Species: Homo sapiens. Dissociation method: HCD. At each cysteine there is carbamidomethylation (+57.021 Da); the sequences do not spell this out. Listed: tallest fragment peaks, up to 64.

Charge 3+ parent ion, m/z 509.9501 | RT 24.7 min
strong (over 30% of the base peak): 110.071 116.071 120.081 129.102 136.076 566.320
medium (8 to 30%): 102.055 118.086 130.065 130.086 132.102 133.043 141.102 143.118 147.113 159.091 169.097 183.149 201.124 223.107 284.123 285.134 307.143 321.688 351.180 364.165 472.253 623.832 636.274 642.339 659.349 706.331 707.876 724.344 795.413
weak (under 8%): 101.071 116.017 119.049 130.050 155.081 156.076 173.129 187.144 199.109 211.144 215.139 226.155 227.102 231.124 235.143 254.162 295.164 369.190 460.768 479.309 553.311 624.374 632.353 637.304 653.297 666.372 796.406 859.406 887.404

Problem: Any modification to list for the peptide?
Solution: The answer is no.

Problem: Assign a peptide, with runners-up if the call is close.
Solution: IPADLRIISANGCK
Confidence: 0.99

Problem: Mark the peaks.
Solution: {"y1": 147.113, "y2": 307.143, "y3": 364.165, "y6": 636.274, "y10^2": 566.320, "y11^2": 623.832, "y12^2": 659.349, "y13^2": 707.876, "y13^3": 472.253, "b2": 211.144, "y1-H2O": 129.102, "y1-NH3": 130.086, "a2": 183.149, "imm C(cam)": 133.043}